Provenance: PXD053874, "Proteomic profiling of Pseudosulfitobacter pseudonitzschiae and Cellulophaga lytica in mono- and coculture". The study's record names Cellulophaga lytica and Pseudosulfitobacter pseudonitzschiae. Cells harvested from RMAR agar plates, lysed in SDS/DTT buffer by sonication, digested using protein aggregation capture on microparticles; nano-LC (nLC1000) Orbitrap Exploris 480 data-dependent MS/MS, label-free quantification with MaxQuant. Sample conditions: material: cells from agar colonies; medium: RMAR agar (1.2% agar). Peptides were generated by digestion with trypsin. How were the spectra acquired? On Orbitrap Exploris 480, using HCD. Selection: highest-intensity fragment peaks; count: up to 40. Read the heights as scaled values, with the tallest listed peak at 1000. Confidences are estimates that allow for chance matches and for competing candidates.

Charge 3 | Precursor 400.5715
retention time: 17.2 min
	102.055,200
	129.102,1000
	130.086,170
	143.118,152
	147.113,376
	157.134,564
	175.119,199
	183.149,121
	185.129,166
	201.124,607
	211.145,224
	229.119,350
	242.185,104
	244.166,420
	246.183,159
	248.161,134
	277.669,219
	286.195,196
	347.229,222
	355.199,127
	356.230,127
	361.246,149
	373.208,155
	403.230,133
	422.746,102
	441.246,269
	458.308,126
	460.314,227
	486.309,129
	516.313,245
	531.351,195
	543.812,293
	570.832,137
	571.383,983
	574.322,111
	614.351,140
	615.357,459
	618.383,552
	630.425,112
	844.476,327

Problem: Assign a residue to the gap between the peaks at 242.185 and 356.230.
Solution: The gap is 114.045, which matches asparagine (N), residue mass 114.043.

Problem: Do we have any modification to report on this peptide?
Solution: No, there is none to report.

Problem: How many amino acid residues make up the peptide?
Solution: 11 amino acid residues.

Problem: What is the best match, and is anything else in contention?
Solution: IKNPESALTVK (prob. 99%)

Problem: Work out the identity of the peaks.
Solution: {"102.055": "immonium E", "129.102": "y1-H2O", "130.086": "y1-NH3", "147.113": "y1", "242.185": "b2", "246.183": "y2", "347.229": "y3", "356.230": "b3", "373.208": "int(SALT)", "422.746": "y8(2+)", "460.314": "y4", "531.351": "y5", "543.812": "y10(2+)", "618.383": "y6", "844.476": "y8"}